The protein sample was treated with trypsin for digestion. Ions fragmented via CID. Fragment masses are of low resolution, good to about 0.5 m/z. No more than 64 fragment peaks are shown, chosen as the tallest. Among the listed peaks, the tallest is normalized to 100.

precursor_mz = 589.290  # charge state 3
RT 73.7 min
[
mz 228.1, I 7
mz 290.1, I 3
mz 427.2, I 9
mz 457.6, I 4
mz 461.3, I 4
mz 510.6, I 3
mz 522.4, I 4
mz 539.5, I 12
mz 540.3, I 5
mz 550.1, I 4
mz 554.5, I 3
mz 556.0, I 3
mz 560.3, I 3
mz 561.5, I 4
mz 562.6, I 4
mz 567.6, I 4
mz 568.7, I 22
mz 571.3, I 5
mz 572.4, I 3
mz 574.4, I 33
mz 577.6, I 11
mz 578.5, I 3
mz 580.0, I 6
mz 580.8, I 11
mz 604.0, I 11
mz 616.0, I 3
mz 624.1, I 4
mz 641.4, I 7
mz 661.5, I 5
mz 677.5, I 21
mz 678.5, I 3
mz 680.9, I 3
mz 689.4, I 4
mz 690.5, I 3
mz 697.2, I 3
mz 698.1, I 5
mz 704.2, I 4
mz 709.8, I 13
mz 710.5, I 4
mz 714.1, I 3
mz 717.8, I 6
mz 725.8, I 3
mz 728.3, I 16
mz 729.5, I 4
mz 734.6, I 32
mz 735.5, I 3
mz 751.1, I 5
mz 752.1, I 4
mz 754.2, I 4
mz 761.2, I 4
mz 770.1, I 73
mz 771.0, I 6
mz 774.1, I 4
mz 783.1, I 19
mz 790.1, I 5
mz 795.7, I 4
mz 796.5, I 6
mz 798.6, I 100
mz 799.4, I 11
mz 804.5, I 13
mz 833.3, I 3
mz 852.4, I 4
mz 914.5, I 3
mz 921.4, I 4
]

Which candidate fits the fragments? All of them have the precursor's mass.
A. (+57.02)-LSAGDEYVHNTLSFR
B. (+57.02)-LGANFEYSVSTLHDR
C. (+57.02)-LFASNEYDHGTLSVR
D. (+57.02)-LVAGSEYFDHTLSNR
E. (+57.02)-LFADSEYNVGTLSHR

Choice B, (+57.02)-LGANFEYSVSTLHDR. How many b and y ions match? 6 for A, 18 for B, 4 for C, 3 for D and 3 for E.

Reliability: good
What each peak is:
228.1 b2
290.1 y2
427.2 y3
539.5 y9++
560.3 b5
604.0 y10++
641.4 y5
677.5 y11++
689.4 b6
728.3 y6
729.5 y6 isotope
734.6 y12++
770.1 y13++
798.6 y14++
852.4 b7
914.5 y8
921.4 b8-H2O